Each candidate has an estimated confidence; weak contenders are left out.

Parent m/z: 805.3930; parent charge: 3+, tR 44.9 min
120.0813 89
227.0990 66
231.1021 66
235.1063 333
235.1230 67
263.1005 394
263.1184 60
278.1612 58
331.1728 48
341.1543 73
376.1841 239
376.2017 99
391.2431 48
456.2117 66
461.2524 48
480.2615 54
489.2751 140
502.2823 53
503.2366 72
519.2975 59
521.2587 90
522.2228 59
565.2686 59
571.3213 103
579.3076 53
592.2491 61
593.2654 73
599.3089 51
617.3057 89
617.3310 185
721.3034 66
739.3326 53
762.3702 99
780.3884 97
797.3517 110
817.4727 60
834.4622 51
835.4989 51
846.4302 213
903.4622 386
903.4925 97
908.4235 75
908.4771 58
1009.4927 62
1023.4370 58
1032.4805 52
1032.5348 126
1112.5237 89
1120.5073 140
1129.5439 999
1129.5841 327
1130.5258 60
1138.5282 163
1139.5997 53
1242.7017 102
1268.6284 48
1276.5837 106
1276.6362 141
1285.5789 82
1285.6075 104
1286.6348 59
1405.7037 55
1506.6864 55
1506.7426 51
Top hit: DFLLGAYQTEFPEGPTEQLMK - high
Mods: none
Molecular formula: C110H164N24O35S
Calculated mass: 2413.1512 Da
Precursor mass error: +2.5 ppm
Bond coverage: 14 of 20
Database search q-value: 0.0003
Protein's organism: Mus musculus
Fragment matches: 1129.5439 y10 | 263.1005 b2 | 903.4622 y8 | 235.1063 a2 | 376.1841 b3 | 846.4302 y7 | 617.3310 b6 | 1138.5282 b10 | 1276.6362 y11 | 489.2751 b4 | 1120.5073 b10-H2O | 1285.6075 b11 | 762.3702 b7-H2O | 780.3884 b7 | 1112.5237 y10-NH3 | 120.0813 immonium F | 1009.4927 b9 | 519.2975 y4 | 565.2686 y10^2 | 1506.6864 y13 | 1032.4805 y9 | 599.3089 b6-H2O | 391.2431 y3

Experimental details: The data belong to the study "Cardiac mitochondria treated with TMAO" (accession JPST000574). The sample originates from Mus musculus. Experimental condition: run type: fraction series; material: cardiac mitochondria; extract: SDS-PAGE in-gel tryptic digest. Proteins were cut into peptides with trypsin. These spectra were measured on TripleTOF 5600.